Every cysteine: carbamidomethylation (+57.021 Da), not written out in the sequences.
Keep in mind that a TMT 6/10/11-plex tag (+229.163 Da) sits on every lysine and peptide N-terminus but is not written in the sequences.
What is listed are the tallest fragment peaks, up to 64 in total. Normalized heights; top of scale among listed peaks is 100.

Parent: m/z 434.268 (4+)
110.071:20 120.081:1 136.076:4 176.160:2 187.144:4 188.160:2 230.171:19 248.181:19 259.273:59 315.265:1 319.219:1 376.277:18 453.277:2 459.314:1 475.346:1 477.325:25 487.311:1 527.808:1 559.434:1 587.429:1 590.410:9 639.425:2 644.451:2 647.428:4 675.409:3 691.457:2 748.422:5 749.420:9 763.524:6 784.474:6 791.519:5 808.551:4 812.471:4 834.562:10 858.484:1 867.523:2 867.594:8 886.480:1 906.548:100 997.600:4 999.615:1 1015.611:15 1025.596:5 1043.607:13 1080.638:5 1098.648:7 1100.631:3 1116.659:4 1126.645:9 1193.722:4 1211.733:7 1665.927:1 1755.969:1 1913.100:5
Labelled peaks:
376.28	y1 +K
477.33	y2 +T
590.41	y3 +L
691.46	y4 +T
587.43	b1 +K
644.45	b2 +G
791.52	b3 +F
906.55	b4 +D
1043.61	b5 +H
459.31	y2-H2O
1025.60	b5-H2O
1126.65	b6-H2O
559.43	a1
763.52	a3
1015.61	a5
110.07	Imm-H
120.08	Imm-F
230.17	cleaved tag
Assignment: KGFDHTLTK, probability 99%
Molecular formula: C71[13C]12H135N16[15N]3O20
Explained intensity: 56%
Bond coverage: 8 of 8
From protein: Imidazole glycerol phosphate synthase subunit HisF (hisF, O34727)
Residues: 182-190
Organism: Bacillus subtilis
Precursor neutral mass: 1733.043 Da
Residues whose order the peaks leave open: none

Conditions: In terms of species, the sample is from Bacillus subtilis PY79. Conditions of this sample: strain: PY79; material: mature spores; extract: high pH reversed-phase peptide fraction; fraction: 7. Proteins were digested with trypsin. Tandem mass spectra were obtained on Orbitrap Fusion.